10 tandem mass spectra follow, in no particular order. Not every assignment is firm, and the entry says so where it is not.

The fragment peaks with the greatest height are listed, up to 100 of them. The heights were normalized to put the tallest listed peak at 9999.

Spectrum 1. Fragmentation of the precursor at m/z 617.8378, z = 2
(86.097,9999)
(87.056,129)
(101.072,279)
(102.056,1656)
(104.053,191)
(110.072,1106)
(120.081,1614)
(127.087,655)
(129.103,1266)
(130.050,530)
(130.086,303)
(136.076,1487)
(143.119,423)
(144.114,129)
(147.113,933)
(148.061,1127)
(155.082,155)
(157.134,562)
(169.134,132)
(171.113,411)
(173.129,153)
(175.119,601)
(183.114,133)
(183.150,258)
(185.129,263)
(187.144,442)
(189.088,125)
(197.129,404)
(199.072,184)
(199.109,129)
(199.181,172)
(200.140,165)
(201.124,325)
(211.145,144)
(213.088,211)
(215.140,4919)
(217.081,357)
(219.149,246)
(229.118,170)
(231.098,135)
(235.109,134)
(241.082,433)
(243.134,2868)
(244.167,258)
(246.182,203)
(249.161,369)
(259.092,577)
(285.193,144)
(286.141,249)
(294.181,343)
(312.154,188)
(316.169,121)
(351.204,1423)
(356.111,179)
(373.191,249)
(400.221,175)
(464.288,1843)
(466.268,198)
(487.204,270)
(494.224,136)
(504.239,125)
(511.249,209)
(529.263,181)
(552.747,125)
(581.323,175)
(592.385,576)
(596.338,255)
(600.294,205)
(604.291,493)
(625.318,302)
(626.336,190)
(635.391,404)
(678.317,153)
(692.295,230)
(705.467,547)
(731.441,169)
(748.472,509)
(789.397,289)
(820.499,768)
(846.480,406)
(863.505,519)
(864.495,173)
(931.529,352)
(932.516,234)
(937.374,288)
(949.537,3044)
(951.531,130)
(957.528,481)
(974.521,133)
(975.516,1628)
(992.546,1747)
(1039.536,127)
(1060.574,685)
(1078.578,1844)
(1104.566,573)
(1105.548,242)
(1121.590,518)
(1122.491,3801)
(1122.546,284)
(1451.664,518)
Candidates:
1. IEEDLK(+43.01)LGFK 90%
Precursor mass error: +0.4 ppm
Bonds covered: 9 of 9
Assigned peaks:
86.097 → imm L/I
215.140 → a2
243.134 → b2
464.288 → y4
992.546 → y8
102.056 → imm E
975.516 → y8-NH3
120.081 → imm F
351.204 → y3
129.103 → y1-H2O
147.113 → y1
259.092 → internal EE
1104.566 → y9-NH3
863.505 → y7
1121.590 → y9
748.472 → y6
241.082 → internal EE-H2O
143.119 → internal LG-CO
171.113 → internal LG
846.480 → y7-NH3
635.391 → y5
294.181 → y2
201.124 → internal DL-CO
130.086 → y1-NH3
487.204 → b4
600.294 → b5
529.263 → internal EDLK(+43.01)
400.221 → internal DLK(+43.01)
229.118 → internal DL
731.441 → y6-NH3
285.193 → internal LK(+43.01)
231.098 → internal EE-CO
974.521 → y8-H2O

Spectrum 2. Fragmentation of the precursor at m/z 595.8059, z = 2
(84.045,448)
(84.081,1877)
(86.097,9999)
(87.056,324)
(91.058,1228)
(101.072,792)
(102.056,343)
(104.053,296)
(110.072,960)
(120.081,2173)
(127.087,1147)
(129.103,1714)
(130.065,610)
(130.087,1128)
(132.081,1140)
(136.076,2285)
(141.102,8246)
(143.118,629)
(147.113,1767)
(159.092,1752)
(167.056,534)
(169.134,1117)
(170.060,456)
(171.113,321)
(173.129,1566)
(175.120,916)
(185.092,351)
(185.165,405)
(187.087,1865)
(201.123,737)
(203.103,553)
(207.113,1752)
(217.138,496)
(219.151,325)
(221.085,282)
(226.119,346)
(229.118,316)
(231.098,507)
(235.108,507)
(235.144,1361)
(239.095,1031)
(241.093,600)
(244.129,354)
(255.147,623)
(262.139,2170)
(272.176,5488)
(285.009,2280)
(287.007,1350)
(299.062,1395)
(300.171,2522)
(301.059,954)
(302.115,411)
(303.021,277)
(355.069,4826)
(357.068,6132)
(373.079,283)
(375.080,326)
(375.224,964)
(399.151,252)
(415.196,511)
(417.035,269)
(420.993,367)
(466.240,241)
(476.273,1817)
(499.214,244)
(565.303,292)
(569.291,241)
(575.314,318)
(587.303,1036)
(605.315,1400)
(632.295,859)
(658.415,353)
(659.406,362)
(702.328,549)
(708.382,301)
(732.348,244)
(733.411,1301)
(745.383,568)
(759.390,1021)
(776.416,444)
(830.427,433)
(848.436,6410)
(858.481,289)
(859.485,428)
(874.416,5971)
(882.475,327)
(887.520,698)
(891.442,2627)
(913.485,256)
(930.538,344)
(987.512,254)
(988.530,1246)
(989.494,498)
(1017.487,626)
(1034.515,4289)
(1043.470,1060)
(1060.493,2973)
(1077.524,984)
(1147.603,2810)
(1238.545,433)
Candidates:
1. LWDK(+43.01)ETLDK 90%
Precursor mass error: -0.6 ppm
Bonds covered: 8 of 8
Assigned peaks:
86.097 → imm L/I
874.416 → y7-NH3
272.176 → a2
1060.493 → y8-NH3
891.442 → y7
300.171 → b2
262.139 → y2
84.081 → imm K-NH3
476.273 → y4
147.113 → y1
159.092 → imm W
129.103 → y1-H2O
605.315 → y5
130.087 → y1-NH3
759.390 → y6-NH3
1077.524 → y8
375.224 → y3
415.196 → b3
84.045 → imm E-H2O
776.416 → y6
244.129 → y2-H2O
102.056 → imm E

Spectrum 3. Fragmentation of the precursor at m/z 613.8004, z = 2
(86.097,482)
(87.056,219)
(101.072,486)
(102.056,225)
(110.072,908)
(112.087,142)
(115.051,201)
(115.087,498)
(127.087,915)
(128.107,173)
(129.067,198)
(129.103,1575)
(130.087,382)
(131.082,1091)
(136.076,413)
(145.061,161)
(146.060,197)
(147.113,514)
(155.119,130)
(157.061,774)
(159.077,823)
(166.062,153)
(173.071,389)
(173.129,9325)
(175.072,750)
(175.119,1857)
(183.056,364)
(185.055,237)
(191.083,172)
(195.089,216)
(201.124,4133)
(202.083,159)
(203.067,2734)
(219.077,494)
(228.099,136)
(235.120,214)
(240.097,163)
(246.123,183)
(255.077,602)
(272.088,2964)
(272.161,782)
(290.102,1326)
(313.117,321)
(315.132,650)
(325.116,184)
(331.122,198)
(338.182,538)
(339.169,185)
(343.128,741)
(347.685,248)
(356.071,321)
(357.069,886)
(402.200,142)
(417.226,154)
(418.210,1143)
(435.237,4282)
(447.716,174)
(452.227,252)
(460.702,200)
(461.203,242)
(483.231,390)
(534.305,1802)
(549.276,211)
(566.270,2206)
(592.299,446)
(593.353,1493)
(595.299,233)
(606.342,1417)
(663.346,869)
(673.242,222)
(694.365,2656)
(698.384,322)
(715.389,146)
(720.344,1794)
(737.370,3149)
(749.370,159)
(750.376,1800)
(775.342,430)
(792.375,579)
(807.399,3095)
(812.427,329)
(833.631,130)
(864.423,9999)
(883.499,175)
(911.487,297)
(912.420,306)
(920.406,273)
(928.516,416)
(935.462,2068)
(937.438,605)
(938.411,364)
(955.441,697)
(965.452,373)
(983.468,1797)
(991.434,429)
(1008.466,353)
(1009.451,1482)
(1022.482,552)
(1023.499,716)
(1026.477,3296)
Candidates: no confident match

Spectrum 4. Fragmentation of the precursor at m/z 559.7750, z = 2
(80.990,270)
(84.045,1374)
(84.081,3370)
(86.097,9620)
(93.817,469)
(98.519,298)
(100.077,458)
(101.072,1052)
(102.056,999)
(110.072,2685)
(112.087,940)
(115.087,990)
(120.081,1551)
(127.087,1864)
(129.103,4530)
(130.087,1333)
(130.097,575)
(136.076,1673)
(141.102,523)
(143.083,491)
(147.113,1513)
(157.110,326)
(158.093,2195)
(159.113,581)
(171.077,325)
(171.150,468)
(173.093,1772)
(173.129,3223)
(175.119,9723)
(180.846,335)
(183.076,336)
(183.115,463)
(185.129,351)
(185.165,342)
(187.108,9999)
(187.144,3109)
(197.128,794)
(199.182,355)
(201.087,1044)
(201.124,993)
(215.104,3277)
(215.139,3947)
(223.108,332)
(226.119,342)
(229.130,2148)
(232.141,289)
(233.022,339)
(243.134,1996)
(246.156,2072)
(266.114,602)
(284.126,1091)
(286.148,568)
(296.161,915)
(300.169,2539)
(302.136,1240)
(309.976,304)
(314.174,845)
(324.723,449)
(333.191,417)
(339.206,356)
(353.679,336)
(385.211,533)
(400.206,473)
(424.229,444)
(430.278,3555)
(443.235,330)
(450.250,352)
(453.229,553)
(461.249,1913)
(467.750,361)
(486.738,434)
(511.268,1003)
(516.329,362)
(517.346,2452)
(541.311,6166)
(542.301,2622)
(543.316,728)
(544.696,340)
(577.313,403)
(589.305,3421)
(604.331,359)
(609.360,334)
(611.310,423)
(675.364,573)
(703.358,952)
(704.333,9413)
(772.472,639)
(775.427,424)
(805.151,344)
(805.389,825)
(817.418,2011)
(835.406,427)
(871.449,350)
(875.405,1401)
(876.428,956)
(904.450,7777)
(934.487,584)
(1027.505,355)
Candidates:
1. DVSLN(+0.98)QQTGR 99%
Precursor mass error: -0.8 ppm
Bonds covered: 8 of 9
Assigned peaks:
187.108 → a2
175.119 → y1
86.097 → imm L/I
704.333 → y6
904.450 → y8
589.305 → y5
215.104 → b2
173.129 → internal SL-CO
158.093 → y1-NH3
817.418 → y7
461.249 → y4
84.045 → imm Q-NH3
302.136 → b3
284.126 → b3-H2O
101.072 → imm Q
201.124 → internal SL
112.087 → imm R-NH3
400.206 → y7-H2O++
183.115 → internal SL-H2O
333.191 → y3
443.235 → y4-H2O
157.110 → y1-H2O
232.141 → y2

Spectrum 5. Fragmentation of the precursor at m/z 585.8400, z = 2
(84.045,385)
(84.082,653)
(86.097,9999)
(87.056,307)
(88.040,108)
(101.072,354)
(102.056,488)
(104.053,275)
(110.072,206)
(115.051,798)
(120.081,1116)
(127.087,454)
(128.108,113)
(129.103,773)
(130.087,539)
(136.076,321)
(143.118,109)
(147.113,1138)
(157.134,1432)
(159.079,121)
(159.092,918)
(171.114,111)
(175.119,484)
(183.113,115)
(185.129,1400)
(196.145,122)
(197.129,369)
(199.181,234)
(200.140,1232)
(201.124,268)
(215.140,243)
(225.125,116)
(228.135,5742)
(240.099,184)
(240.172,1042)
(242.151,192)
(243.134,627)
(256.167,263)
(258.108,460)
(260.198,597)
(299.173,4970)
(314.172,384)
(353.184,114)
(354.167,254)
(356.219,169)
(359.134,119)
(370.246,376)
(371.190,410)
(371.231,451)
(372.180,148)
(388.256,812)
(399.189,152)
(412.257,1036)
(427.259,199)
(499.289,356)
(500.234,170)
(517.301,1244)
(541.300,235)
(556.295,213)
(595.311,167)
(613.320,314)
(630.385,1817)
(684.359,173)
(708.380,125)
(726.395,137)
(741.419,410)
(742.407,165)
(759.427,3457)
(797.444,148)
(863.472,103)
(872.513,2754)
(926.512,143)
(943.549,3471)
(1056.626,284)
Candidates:
1. (+43.01)-AIALELEQLK 90%
Precursor mass error: -0.1 ppm
Bonds covered: 9 of 9
Assigned peaks:
86.097 → imm L/I
228.135 → b2
299.173 → b3
943.549 → y8
759.427 → y6
872.513 → y7
630.385 → y5
157.134 → internal IA-CO
185.129 → internal IA
517.301 → y4
200.140 → a2
147.113 → y1
412.257 → b4
388.256 → y3
115.051 → b1
129.103 → y1-H2O
84.082 → imm K-NH3
243.134 → internal LE
260.198 → y2
130.087 → y1-NH3
102.056 → imm E
258.108 → internal EQ
371.231 → y3-NH3
741.419 → y6-H2O
84.045 → imm E-H2O
314.172 → internal ALE
370.246 → y3-H2O
499.289 → y4-H2O
101.072 → imm Q
87.056 → a1
1056.626 → y9
354.167 → internal ELE-H2O
215.140 → internal LE-CO
541.300 → b5
427.259 → internal IALE
242.151 → internal QL
240.099 → internal EQ-H2O
500.234 → internal ELEQ
356.219 → internal LEL
742.407 → y6-NH3
372.180 → internal ELE
225.125 → internal LE-H2O

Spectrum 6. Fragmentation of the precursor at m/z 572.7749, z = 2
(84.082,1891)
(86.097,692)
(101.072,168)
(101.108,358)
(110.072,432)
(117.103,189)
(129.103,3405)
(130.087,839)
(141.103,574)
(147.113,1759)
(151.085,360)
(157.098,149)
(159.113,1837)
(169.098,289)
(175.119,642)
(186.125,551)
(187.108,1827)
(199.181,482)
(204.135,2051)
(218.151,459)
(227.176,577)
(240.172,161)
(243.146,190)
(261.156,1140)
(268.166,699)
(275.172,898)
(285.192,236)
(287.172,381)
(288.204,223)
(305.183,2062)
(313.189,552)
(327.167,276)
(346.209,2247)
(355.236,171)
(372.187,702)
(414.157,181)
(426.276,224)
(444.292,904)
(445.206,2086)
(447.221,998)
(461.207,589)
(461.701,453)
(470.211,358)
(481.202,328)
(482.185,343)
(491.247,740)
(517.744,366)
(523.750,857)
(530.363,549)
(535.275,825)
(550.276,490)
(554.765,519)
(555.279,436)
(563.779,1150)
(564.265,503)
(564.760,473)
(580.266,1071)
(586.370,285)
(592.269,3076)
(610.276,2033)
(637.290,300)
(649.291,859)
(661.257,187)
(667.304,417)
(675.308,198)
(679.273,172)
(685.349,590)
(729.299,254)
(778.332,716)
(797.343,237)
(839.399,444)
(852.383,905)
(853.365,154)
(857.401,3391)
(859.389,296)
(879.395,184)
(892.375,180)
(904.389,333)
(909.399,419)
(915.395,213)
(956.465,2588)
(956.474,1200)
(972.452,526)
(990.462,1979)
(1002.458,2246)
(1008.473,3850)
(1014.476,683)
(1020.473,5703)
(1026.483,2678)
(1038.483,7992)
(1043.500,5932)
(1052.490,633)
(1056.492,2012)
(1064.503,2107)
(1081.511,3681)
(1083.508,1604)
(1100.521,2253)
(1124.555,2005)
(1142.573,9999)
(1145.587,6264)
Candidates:
1. VSVGDKTETGK with an aluminium ion in place of three protons (+23.958 Da); the site is not settled 90%
Assigned peaks:
129.103 → y1-H2O
592.269 → b6-H2O
305.183 → y3
204.135 → y2
610.276 → b6
84.082 → imm K-NH3
159.113 → a2
187.108 → b2
147.113 → y1
130.087 → y1-NH3
535.275 → y5
268.166 → b3-H2O
186.125 → y2-H2O
564.265 → p-NH3++
287.172 → y3-H2O
101.108 → imm K
482.185 → b5
169.098 → b2-H2O

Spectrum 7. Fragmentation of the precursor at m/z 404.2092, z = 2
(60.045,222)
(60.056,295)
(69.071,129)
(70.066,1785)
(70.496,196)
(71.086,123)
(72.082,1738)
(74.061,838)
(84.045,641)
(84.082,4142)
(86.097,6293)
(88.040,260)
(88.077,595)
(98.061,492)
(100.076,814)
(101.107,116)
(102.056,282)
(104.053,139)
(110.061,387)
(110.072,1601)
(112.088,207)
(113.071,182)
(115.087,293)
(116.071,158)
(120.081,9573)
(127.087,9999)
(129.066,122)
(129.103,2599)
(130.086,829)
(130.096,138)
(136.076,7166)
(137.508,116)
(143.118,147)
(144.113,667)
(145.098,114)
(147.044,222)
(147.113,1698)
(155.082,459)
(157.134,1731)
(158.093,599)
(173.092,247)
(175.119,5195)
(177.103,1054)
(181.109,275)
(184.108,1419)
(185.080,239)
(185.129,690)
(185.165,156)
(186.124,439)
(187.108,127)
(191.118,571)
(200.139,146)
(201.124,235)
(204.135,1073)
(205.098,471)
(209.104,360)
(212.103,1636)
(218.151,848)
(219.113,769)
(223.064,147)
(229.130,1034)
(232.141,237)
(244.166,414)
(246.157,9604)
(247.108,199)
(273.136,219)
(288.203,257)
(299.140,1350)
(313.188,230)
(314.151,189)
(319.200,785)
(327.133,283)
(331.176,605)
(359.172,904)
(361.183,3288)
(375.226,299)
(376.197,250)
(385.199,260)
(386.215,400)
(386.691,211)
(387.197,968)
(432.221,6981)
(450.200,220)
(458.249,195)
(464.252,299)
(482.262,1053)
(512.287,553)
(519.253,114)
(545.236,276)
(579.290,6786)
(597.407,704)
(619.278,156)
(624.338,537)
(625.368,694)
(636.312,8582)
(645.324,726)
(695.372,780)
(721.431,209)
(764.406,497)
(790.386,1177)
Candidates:
1. K(+43.01)GFADAR 70%
2. (+43.01)-KGFADAR 20%
Positional isomers that this scan does not fully resolve.
Assigned peaks (first sequence):
246.157 → y2
120.081 → imm F
636.312 → y6
432.221 → y4
579.290 → y5
175.119 → y1
361.183 → y3
212.103 → b2-NH3
177.103 → internal GF-CO
229.130 → b2
359.172 → b3-NH3
219.113 → internal FA
144.113 → a1
158.093 → y1-NH3
191.118 → internal FA-CO
205.098 → internal GF
545.236 → b5-NH3
88.040 → imm D
376.197 → b3
112.088 → imm R-NH3

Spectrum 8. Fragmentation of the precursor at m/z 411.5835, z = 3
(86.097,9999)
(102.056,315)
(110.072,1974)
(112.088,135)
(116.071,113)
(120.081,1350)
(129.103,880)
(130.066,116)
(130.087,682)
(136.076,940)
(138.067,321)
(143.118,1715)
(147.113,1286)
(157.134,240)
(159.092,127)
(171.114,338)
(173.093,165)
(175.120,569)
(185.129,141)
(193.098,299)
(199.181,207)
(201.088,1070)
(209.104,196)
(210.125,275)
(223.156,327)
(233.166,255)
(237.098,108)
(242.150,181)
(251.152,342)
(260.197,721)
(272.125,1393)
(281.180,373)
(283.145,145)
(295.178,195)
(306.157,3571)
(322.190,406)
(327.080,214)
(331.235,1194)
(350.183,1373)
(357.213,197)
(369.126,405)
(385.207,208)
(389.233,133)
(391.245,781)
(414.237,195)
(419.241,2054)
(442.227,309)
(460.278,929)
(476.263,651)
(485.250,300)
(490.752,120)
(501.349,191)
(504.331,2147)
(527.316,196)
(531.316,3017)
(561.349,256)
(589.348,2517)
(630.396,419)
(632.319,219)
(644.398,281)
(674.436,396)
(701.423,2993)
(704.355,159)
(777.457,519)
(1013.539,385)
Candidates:
1. PAHLIGIAEALK 99%
Precursor mass error: -0.2 ppm
Bonds covered: 9 of 11
Specificity: one end was not made by the enzyme
Assigned peaks:
86.097 → imm L/I
306.157 → b3
531.316 → y5
701.423 → y7
589.348 → b6
419.241 → b4
110.072 → imm H
143.118 → internal IG-CO
272.125 → internal AEA
147.113 → y1
331.235 → y3
201.088 → internal AE
460.278 → y4
129.103 → y1-H2O
391.245 → a4
260.197 → y2
130.087 → y1-NH3
322.190 → internal AHL
251.152 → internal HL
171.114 → internal IG
223.156 → internal HL-CO
102.056 → imm E
644.398 → y6
210.125 → b4++
561.349 → a6
157.134 → internal IA-CO
385.207 → internal IAEA
209.104 → internal AH
295.178 → b6++
242.150 → internal GIA
173.093 → internal AE-CO
185.129 → internal IA

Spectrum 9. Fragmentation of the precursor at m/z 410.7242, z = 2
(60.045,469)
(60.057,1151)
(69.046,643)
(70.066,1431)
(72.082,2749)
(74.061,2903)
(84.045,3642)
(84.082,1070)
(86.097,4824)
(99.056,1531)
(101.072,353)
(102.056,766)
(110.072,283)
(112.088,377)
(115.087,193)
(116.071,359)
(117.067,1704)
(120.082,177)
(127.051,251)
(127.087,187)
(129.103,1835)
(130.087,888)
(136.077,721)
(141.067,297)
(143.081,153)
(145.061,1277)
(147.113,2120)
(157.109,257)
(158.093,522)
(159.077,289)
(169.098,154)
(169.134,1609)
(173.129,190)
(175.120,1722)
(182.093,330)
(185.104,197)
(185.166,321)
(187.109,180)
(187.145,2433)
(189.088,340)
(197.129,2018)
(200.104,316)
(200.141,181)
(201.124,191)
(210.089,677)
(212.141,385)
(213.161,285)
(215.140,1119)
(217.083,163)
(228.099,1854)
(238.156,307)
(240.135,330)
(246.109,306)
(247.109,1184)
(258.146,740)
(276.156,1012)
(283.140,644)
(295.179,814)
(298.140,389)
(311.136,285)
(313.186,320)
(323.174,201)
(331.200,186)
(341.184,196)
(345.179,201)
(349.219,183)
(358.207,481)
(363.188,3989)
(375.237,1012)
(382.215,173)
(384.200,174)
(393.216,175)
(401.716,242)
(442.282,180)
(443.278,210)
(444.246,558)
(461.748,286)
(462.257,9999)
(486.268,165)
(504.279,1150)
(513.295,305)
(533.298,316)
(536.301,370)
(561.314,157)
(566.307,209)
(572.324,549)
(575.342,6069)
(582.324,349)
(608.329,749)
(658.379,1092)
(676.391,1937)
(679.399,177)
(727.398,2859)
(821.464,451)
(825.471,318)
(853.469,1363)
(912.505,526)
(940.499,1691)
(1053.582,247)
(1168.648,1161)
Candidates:
1. GSTIVSEK 99%
Precursor mass error: +0.1 ppm
Bonds covered: 7 of 7
Assigned peaks:
462.257 → y4
575.342 → y5
86.097 → imm L/I
363.188 → y3
84.045 → imm E-H2O
74.061 → imm T
72.082 → imm V
187.145 → internal TI-CO
147.113 → y1
197.129 → internal TI-H2O
676.391 → y6
228.099 → b3-H2O
129.103 → y1-H2O
117.067 → a2
145.061 → b2
215.140 → internal TI
658.379 → y6-H2O
84.082 → imm K-NH3
276.156 → y2
130.087 → y1-NH3
102.056 → imm E
258.146 → y2-H2O
444.246 → y4-H2O
60.045 → imm S
189.088 → internal ST
185.166 → internal IV-CO
246.109 → b3
213.161 → internal IV
127.051 → b2-H2O
401.716 → p-H2O++
345.179 → y3-H2O
341.184 → b4-H2O
187.109 → internal VS
382.215 → y7++
217.083 → internal SE
169.098 → internal VS-H2O

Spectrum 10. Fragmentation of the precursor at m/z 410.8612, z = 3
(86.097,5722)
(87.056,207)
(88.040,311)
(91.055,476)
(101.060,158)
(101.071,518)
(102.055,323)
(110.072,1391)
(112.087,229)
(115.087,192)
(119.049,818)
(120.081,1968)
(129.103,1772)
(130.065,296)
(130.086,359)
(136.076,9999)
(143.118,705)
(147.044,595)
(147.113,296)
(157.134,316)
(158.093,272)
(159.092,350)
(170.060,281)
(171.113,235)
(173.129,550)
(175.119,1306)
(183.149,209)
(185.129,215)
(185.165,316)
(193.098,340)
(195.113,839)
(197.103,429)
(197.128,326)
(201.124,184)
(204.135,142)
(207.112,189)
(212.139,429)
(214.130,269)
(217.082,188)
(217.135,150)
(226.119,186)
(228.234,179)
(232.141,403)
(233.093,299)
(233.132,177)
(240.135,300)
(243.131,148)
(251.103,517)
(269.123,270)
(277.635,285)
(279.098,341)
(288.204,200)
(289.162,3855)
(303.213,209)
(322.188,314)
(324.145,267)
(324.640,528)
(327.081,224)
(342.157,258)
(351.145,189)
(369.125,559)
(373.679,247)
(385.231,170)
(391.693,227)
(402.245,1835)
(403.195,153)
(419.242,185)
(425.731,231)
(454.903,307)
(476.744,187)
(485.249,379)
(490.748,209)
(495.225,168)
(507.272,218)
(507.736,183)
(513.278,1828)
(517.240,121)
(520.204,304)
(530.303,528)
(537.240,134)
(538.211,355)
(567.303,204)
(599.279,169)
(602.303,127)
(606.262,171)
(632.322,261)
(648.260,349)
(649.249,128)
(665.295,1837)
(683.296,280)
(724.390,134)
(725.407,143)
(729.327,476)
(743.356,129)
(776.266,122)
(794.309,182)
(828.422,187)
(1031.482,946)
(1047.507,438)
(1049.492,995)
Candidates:
1. YDGLVEQLGGR with an aluminium ion in place of three protons (+23.958 Da); the site is not settled 90%
Assigned peaks:
136.076 → imm Y
86.097 → imm L/I
289.162 → y3
665.295 → y6-H2O
402.245 → y4
513.278 → y5-NH3
175.119 → y1
1049.492 → y10-H2O
143.118 → internal GL-CO
530.303 → y5
101.071 → imm Q
251.103 → a2
232.141 → y2
279.098 → b2
88.040 → imm D
158.093 → y1-NH3
214.130 → y2-H2O
342.157 → y6++
171.113 → internal GL
112.087 → imm R-NH3
391.693 → y7++
476.744 → y9++

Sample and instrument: Sample organism: Enterobacter cloacae. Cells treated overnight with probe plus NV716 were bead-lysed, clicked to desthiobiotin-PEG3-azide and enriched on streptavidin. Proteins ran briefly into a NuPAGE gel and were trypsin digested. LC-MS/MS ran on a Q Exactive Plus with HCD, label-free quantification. The peptides come from proteins digested with trypsin. Acquisition instrument: Q Exactive Plus. Fragment m/z values are singly charged equivalents where a charge could be assigned, and as recorded otherwise.